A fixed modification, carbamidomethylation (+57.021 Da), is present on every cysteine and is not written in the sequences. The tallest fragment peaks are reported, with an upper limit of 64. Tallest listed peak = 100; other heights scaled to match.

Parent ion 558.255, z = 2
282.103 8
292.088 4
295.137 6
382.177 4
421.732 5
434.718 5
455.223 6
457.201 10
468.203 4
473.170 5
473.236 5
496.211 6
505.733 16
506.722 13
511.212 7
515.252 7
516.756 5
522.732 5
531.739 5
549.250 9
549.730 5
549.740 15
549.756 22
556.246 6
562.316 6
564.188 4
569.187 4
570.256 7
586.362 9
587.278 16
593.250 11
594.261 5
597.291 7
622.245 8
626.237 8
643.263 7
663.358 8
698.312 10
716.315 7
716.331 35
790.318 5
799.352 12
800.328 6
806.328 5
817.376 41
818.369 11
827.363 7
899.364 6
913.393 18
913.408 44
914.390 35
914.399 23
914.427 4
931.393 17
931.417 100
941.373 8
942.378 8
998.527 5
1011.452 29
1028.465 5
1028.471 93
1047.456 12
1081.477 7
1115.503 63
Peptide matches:
* SPNTENYYK	0.99
Modifications: none
Calculated mass: 1114.4931 Da
Matched intensity: 64%
Source protein: T9SS C-terminal target domain-containing protein (D1632_17435, A0A3M7L7U5)
Residues: 30-38
Taxon: Chryseobacterium nematophagum
Neutral mass: 1114.495 Da
Residues whose order the peaks leave open: Y8-K9
Fragment assignments: {"473.236": "y3", "587.278": "y4", "716.331": "y5", "817.376": "y6", "931.417": "y7", "1028.471": "y8", "643.263": "b6", "806.328": "b7", "570.256": "y4-NH3", "698.312": "y5-H2O", "799.352": "y6-H2O", "913.408": "y7-H2O", "914.390": "y7-NH3", "457.201": "y7-H2O 2+", "1011.452": "y8-NH3", "505.733": "y8-H2O 2+", "382.177": "b4-H2O", "511.212": "b5-H2O", "626.237": "b6-NH3", "549.250": "precursor-H2O 2+", "549.740": "precursor-NH3 2+", "1115.503": "precursor"}

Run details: The analysed material came from Chryseobacterium nematophagum. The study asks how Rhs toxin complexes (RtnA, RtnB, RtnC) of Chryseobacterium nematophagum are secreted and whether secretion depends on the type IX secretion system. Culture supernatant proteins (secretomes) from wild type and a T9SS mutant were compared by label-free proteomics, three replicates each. Experimental condition: material: culture supernatant (secreted proteins); genotype: wild type; time: overnight culture; extract: TCA precipitation. The proteins underwent trypsin digestion. Source instrument: timsTOF HT.